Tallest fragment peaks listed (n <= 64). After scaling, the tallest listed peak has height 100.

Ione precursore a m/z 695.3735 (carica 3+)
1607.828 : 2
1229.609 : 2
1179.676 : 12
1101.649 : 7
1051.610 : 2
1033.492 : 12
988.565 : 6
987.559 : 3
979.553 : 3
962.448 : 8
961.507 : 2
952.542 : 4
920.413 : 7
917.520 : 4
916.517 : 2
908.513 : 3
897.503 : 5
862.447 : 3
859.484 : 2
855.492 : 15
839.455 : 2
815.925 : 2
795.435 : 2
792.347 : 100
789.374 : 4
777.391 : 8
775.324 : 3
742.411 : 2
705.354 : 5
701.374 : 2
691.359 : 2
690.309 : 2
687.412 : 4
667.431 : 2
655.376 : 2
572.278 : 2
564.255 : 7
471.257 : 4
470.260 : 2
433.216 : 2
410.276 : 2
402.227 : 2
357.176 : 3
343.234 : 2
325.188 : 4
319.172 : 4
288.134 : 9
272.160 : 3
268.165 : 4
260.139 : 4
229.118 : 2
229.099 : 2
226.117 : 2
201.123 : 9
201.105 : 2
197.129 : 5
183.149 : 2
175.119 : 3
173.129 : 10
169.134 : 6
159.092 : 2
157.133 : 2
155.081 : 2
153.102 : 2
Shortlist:
1) TVAIKDNIPVAGIPMMNGSR, probability 99%
Modifications: none | Error: +3.3 ppm | Intensity explained: 67% | Bonds covered: 13 of 19 | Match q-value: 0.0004 | From protein: Amidase domain-containing protein (NEMVEDRAFT_v1g188563, A7SDJ7) | Location: 115-134 | Taxon: Nematostella vectensis | Neutral mass: 2083.099 Da
Peak identities: {"169.13": "int PV-28", "173.13": "a2", "175.12": "y1", "197.13": "int PV", "201.11": "int PM-28", "201.12": "b2", "229.10": "int PM", "268.17": "int PVA", "272.16": "b3", "319.17": "y3", "325.19": "int NIP", "433.22": "y4", "471.26": "int IKDN", "564.26": "y5", "742.41": "b7", "775.32": "y7-17", "777.39": "y15-18(2+)", "792.35": "y7", "855.49": "b8", "952.54": "b9", "962.45": "y9", "1033.49": "y10", "1051.61": "b10", "1179.68": "b12", "1229.61": "y12"}

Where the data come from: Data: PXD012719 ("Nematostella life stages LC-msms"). Sampled organism(s): Nematostella vectensis. Peptides were generated by digestion with trypsin. The instrument was Q Exactive. Multiply charged fragments may be listed at their singly charged m/z, since the data were charge-deconvoluted.